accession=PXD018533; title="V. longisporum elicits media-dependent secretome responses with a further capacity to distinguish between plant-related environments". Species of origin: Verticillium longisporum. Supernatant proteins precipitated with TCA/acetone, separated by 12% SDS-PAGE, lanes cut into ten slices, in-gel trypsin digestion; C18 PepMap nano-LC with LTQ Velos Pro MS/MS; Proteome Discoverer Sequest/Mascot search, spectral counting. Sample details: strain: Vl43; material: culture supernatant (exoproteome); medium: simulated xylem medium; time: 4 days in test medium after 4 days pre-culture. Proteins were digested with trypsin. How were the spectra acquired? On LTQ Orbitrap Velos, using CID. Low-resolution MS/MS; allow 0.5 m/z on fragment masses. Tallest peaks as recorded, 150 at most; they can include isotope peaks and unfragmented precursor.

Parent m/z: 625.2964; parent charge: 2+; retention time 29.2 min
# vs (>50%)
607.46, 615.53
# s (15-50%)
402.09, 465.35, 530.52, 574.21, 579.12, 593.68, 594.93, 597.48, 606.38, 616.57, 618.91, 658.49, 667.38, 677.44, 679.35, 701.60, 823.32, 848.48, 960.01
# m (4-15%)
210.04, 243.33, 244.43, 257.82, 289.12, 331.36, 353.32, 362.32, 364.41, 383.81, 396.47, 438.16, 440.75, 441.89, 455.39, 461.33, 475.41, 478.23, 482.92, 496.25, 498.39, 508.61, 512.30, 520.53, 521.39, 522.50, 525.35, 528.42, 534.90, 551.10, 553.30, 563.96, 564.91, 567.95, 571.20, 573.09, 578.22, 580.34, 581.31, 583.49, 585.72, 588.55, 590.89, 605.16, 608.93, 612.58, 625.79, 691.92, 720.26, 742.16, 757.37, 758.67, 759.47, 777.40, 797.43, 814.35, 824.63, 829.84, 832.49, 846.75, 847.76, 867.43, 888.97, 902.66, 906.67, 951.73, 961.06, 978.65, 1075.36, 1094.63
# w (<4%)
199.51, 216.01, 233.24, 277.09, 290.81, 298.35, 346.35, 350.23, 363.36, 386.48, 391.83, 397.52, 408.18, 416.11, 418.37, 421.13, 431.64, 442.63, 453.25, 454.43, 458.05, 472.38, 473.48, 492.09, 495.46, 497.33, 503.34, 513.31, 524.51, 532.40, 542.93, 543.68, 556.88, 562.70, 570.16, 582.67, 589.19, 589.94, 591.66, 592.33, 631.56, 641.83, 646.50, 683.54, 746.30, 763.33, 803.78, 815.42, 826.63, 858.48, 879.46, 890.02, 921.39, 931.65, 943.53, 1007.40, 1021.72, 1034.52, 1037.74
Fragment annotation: 289.12: y2, 465.35: a4, 473.48: y4, 530.52: y5, 574.21: b5-H2O, 592.33: b5, 658.49: y6, 720.26: b6, 759.47: b7-H2O, 777.40: b7, 848.48: b8, 943.53: b9-H2O
Putative IDs:
#1 (+27.99)-M(+15.99)DTTVQGALNR: 0.90
Modifications: formylation on the N-terminus and oxidation on M1 | Monoisotopic mass: 1248.5769 Da | Share of listed intensity explained: 13% | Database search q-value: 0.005 | Measured neutral mass: 1248.578 Da | Order not shown by the fragments: M1-V5, N10-R11